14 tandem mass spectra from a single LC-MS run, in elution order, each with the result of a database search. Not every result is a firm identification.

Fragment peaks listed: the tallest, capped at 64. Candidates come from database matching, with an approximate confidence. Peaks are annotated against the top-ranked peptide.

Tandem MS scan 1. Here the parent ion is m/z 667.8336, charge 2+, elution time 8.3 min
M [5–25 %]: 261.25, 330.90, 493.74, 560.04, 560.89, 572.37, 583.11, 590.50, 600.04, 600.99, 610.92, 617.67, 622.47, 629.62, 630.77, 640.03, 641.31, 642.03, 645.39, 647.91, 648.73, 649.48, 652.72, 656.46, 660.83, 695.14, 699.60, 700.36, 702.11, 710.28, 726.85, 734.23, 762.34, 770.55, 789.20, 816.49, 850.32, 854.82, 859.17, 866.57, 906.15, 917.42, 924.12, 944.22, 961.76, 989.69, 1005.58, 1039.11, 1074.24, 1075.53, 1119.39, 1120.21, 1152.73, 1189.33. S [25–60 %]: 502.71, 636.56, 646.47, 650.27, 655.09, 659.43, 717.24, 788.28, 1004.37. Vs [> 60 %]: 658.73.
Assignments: 717.24 -> y6+, 788.28 -> y7+ +A, 917.42 -> y8+ +E, 1004.37 -> y9+ +S, 502.71 -> y9++, 1119.39 -> y10+ +D, 330.90 -> b3+ +TND, 1074.24 -> b10+, 600.04 -> b6-H2O+, 600.99 -> b6-NH3+, 702.11 -> b7-NH3+, 944.22 -> b9-NH3+, 658.73 -> p-H2O++, 789.20 -> y7+ M+1, 1120.21 -> y10+ M+1
What it could be:
#1 TNDSEATNKLNK (prob. 99%)
Chemical formula: C53H91N17O23 | Backbone bonds with an ion: 6 of 11 | Protein match: DNA helicase RecQ (C8U37_1243, A0A2T5IB84)

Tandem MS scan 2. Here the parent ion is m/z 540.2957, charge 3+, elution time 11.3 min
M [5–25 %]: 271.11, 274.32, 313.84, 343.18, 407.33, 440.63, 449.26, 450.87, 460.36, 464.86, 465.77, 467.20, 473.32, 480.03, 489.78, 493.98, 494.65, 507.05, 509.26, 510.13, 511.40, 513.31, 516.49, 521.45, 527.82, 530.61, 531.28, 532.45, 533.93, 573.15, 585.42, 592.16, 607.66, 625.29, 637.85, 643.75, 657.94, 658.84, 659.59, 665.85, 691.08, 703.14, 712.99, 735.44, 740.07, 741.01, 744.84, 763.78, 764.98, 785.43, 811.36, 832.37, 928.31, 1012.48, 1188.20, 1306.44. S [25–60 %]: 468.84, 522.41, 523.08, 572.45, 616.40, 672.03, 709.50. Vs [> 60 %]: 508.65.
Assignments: 464.86 -> y8++, 522.41 -> y9++ +D, 572.45 -> y10++ +T, 616.40 -> y11++ +S, 665.85 -> y12++ +V, 709.50 -> y13++ +S, 473.32 -> y13+++, 511.40 -> y14+++ +N, 523.08 -> b10++, 513.31 -> y9-H2O++, 271.11 -> b3-H2O+
What it could be:
#1 SNSVSTDKKPSIVEK (prob. 99%)
Chemical formula: C68H119N19O26 | Backbone bonds with an ion: 8 of 14 | Protein match: DNA translocase FtsK (C8U37_10727, A0A2T5ILK2)

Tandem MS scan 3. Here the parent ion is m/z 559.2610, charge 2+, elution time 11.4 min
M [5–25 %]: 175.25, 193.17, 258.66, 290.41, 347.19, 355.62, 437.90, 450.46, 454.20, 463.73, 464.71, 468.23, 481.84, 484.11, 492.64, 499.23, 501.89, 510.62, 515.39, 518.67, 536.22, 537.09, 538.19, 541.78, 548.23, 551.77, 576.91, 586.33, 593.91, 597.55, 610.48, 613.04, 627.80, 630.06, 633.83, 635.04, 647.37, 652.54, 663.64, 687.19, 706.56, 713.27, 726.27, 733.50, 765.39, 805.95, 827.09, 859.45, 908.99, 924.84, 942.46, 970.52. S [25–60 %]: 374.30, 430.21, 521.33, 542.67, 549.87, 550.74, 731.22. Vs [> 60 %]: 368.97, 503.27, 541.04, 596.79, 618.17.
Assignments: 175.25 -> y1+ +R, 374.30 -> y3+ +QA, 503.27 -> y4+ +E, 618.17 -> y5+ +D, 731.22 -> y6+ +L, 859.45 -> y7+ +Q, 430.21 -> y7++, 368.97 -> b3-H2O+, 726.27 -> b6-H2O+, 549.87 -> p-H2O++
What it could be:
#1 EEQLDEQAR (prob. 99%)
Chemical formula: C44H72N14O20 | Backbone bonds with an ion: 6 of 8 | Protein match: Peptidoglycan hydrolase CwlO-like protein (C8U37_10364, A0A2T5IPG4)

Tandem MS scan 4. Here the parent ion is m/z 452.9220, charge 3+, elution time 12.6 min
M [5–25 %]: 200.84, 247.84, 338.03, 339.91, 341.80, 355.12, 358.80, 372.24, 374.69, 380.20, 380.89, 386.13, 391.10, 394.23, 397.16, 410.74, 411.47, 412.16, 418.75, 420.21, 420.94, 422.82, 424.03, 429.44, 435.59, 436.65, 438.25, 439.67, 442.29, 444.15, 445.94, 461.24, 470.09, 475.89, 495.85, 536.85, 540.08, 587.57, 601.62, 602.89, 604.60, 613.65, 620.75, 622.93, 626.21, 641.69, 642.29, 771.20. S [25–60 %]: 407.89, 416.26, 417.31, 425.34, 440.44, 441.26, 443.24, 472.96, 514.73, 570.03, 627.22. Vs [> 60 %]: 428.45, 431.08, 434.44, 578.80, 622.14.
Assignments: 514.73 -> y9++, 578.80 -> y10++ +Q, 622.14 -> y11++ +S, 642.29 -> b6+, 443.24 -> b8++ +EL
What it could be:
#1 ISQAKNELQTPK (prob. 90%)
Chemical formula: C58H101N17O20 | Backbone bonds with an ion: 5 of 11 | Protein match: ATP-dependent DNA helicase (C8U37_10698, A0A2T5IMH2)

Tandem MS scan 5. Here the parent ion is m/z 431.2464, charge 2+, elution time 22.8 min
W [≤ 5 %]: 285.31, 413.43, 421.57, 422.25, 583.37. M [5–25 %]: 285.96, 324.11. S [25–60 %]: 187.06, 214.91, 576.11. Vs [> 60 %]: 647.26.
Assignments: 576.11 -> y6+, 647.26 -> y7+ +A, 324.11 -> y7++, 214.91 -> b2+ +TL, 285.96 -> b3+ +A, 187.06 -> a2+, 422.25 -> p-H2O++
What it could be:
#1 TLAPFAGGK (prob. 90%)
Chemical formula: C40H64N10O11 | Backbone bonds with an ion: 2 of 8 | Protein match: Alanine--tRNA ligase (alaS, A0A2T5IR94)

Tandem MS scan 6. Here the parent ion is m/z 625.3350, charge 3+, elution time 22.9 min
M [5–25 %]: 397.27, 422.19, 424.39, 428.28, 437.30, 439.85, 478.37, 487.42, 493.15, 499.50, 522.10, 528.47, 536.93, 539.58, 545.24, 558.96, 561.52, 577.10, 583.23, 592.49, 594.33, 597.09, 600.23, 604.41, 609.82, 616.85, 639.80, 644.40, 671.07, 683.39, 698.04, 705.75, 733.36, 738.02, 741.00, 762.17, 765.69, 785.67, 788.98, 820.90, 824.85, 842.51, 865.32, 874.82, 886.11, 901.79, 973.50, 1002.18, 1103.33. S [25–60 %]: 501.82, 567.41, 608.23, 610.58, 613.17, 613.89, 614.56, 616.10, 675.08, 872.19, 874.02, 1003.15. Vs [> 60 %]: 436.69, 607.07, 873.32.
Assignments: 561.52 -> y5+, 436.69 -> y8++ +PTL, 873.32 -> y16++, 487.42 -> b4+ or y9++
What it could be:
#1 KTEKVEEGTPTLDSLAR (prob. 90%)
Chemical formula: C79H136N22O30 | Backbone bonds with an ion: 3 of 16 | Protein match: ATP-dependent Clp protease ATP-binding subunit ClpC (C8U37_12244, A0A2T5IC84)

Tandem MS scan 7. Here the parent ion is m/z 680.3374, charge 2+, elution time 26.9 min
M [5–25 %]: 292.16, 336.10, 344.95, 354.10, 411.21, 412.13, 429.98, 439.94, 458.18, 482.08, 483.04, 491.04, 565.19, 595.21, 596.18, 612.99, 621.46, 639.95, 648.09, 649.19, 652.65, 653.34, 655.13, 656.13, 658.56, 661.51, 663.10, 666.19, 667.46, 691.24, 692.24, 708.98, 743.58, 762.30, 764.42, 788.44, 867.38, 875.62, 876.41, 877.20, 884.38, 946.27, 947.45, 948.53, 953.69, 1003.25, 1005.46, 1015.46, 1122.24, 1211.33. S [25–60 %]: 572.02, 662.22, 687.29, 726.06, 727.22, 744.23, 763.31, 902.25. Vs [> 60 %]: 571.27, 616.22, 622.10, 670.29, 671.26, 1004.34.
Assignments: 616.22 -> y5+, 687.29 -> y6+ +A, 788.44 -> y7+ +T, 902.25 -> y8+ +N, 1015.46 -> y9+ +I, 344.95 -> b4+, 458.18 -> b5+ +I, 744.23 -> b8+ +NTA, 884.38 -> y8-H2O+, 655.13 -> b7-H2O+, 671.26 -> p-H2O++, 656.13 -> b7-H2O+ M+1
What it could be:
#1 GTDAINTAPWGTR (prob. 90%)
Chemical formula: C58H90N18O20 | Backbone bonds with an ion: 5 of 12 | Protein match: N-acetylmuramoyl-L-alanine amidase (C8U37_102149, A0A2T5IQF5)

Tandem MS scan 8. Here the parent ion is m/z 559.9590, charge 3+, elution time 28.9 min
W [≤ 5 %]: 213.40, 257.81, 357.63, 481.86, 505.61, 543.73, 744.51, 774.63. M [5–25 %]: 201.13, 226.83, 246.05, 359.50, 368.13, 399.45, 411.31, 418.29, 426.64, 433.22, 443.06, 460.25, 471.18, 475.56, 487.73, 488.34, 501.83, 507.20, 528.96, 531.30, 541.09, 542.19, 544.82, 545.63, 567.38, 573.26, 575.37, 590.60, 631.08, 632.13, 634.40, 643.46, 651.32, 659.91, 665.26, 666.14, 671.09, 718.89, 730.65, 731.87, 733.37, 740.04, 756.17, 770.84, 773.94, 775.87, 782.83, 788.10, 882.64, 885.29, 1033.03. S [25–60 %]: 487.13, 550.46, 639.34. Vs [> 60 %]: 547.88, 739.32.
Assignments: 550.46 -> y4+, 411.31 -> y6++ +DR, 475.56 -> y7++ +E, 575.37 -> y9++ +QA, 639.34 -> y10++ +Q, 426.64 -> y10+++, 739.32 -> y12++ +SI, 782.83 -> y13++ +S, 201.13 -> b2+ +LS, 487.13 -> b9++, 418.29 -> y3-NH3+, 773.94 -> y13-H2O++
What it could be:
#1 LSSIQQAEDRDLFR (prob. 99%)
Chemical formula: C71H116N22O25 | Backbone bonds with an ion: 8 of 13

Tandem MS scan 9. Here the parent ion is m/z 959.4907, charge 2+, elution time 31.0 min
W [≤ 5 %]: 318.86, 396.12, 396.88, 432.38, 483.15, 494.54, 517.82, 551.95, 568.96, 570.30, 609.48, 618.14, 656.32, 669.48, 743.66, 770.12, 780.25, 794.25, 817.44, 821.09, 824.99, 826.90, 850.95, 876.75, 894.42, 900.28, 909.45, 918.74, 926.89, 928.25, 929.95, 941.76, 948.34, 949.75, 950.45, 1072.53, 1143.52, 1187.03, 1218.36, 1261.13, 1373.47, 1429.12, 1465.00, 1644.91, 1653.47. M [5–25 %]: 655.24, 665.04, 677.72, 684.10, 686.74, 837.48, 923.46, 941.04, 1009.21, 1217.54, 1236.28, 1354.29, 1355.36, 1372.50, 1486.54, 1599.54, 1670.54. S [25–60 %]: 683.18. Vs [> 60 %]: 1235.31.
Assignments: 318.86 -> y3+ +ATK, 1009.21 -> y9+, 1235.31 -> y11+ +PE, 618.14 -> y11++, 1372.50 -> y12+ +H, 686.74 -> y12++, 837.48 -> y15++ +STI, 683.18 -> b6+, 780.25 -> b7+ +P, 1486.54 -> b13+, 1599.54 -> b14+ +I, 1670.54 -> b15+ +A, 821.09 -> y7-NH3+, 1217.54 -> y11-H2O+, 665.04 -> b6-H2O+, 948.34 -> b9-H2O+, 1653.47 -> b15-NH3+, 655.24 -> a6+, 950.45 -> p-H2O++, 684.10 -> b6+ M+1, 1236.28 -> y11+ M+1, 1373.47 -> y12+ M+1
What it could be:
#1 LMSTIHPEGNQFMIATK (prob. 99%)
Chemical formula: C84H136N22O25S2 | Backbone bonds with an ion: 8 of 16 | Protein match: P-type Ca(2+) transporter (C8U37_10563, A0A2T5IMW7)

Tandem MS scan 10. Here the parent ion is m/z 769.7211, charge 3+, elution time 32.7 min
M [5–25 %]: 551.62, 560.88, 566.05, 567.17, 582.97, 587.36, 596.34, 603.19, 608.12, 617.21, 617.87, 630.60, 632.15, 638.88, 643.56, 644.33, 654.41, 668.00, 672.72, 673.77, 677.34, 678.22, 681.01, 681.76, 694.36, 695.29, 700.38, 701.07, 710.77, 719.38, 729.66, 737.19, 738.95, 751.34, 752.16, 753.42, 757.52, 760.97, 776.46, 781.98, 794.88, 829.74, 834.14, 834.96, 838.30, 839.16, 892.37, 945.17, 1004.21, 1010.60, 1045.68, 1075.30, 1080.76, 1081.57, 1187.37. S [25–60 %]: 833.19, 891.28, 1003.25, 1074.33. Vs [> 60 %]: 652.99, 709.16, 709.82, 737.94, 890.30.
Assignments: 632.15 -> y6+, 833.19 -> y9+ +GGS, 890.30 -> y10+ +G, 1003.25 -> y11+ +I, 1074.33 -> y12+ +A, 1187.37 -> y13+ +I, 945.17 -> y19++, 566.05 -> b4+, 560.88 -> b9++, 617.21 -> b10++ +I, 652.99 -> b11++ +A, 709.82 -> b12++ +I, 737.94 -> b13++ +G, 794.88 -> b15++ +GG, 838.30 -> b16++ +S, 700.38 -> b12-H2O++, 1080.76 -> b21++ or y21++, 834.14 -> y9+ M+1, 891.28 -> y10+ M+1, 1004.21 -> y11+ M+1, 1075.30 -> y12+ M+1
What it could be:
#1 M[Oxidation]RDFKPDTIIAIGGGSPMDAAK (prob. 99%)
Chemical formula: C99H163N27O32S2 | Backbone bonds with an ion: 9 of 21 | Protein match: Aldehyde-alcohol dehydrogenase (C8U37_1337, A0A2T5I843)

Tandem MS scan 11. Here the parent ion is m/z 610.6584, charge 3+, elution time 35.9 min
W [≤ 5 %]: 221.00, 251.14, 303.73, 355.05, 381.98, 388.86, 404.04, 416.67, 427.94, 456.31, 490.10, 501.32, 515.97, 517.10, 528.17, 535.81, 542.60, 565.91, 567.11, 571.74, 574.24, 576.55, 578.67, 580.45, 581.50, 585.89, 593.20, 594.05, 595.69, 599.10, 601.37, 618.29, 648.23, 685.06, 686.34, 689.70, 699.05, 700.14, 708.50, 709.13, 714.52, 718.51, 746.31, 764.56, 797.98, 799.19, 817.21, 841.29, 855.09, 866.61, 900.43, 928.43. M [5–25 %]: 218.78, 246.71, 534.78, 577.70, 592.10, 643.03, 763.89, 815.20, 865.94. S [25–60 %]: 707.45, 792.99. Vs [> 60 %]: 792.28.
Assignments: 585.89 -> y10++, 643.03 -> y11++ +N, 707.45 -> y12++ +E, 763.89 -> y13++ +I, 792.28 -> y14++ +G, 865.94 -> y15++ +F
What it could be:
#1 VFGIENPEDVTANLRR (prob. 90%)
Chemical formula: C79H128N24O26 | Backbone bonds with an ion: 6 of 15

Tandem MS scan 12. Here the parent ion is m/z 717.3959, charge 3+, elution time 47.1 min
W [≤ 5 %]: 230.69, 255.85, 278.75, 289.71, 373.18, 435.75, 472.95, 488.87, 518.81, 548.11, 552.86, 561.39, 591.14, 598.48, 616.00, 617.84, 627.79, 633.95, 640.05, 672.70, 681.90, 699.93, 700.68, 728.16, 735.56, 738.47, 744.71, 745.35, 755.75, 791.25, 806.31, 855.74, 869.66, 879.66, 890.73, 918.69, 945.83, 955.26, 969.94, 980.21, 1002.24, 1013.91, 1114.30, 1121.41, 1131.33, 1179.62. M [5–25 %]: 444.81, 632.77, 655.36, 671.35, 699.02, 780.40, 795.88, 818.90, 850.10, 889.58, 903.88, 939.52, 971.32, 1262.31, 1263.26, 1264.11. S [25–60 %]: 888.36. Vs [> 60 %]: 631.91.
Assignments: 591.14 -> y5+, 888.36 -> y8+ +PEA, 444.81 -> y8++, 806.31 -> b7+, 518.81 -> b9++ +DD, 1262.31 -> b11+ +LL, 631.91 -> b11++, 780.40 -> b14++ +PEA, 1263.26 -> b11+ M+1
What it could be:
#1 YKKGESLDDLLPEAFAVVR (prob. 90%)
Chemical formula: C98H156N24O30 | Backbone bonds with an ion: 4 of 18 | Protein match: Protein translocase subunit SecA (secA, A0A2T5IMH3)

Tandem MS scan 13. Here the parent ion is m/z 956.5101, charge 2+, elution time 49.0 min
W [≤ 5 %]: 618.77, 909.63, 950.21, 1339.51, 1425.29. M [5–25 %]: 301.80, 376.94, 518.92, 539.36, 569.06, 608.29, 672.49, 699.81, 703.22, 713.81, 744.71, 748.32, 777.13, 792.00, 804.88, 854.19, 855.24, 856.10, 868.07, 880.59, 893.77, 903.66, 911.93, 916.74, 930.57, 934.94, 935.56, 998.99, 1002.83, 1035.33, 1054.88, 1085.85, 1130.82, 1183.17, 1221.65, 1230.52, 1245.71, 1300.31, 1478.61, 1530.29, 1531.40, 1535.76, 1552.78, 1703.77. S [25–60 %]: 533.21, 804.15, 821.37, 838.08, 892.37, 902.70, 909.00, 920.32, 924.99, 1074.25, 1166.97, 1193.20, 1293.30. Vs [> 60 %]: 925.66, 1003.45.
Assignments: 376.94 -> y4+, 777.13 -> y9+, 1003.45 -> y11+ +PE, 1074.25 -> y12+ +A, 1300.31 -> y14+ +IL, 838.08 -> b8+, 1293.30 -> b13+, 1478.61 -> b15+ +AN, 1535.76 -> b16+ +G, 821.37 -> b8-NH3+, 892.37 -> b9-NH3+
What it could be:
#1 DGVLQVILAPESAANGSTVA (prob. 90%)
Chemical formula: C82H138N22O30 | Backbone bonds with an ion: 7 of 19 | Protein match: Methionine--tRNA ligase (metG, A0A2T5IPC9)

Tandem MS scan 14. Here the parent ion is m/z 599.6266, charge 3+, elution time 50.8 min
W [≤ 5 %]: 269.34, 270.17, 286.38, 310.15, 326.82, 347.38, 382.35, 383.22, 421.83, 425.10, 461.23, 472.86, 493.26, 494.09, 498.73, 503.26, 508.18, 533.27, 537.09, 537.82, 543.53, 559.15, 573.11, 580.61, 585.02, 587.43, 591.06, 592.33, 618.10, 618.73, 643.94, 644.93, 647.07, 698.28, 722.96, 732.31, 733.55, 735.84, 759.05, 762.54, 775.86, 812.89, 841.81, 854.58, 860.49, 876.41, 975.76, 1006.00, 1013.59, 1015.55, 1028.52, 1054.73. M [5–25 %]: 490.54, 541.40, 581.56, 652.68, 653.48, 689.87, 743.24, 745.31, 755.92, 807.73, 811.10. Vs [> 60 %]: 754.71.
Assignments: 754.71 -> y13++, 581.56 -> b11-H2O++ or y10-NH3++
What it could be:
#1 AAM[Oxidation]TIDGSWMVQTIEK (prob. 30%)
#2 AAMTIDGSWM[Oxidation]VQTIEK (prob. 10%)
#3 ADYEIAEGQSNQTTLR picked at isotope +1 (prob. 10%)

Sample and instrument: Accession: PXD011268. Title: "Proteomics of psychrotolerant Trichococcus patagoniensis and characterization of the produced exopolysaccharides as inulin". Sample organism: Trichococcus patagoniensis. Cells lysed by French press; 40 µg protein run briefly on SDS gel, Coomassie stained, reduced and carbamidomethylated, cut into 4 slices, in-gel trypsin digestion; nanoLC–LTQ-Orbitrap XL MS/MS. Protease used: trypsin. These are CID spectra. Fragments were measured at unit resolution, so match them within 0.5 m/z.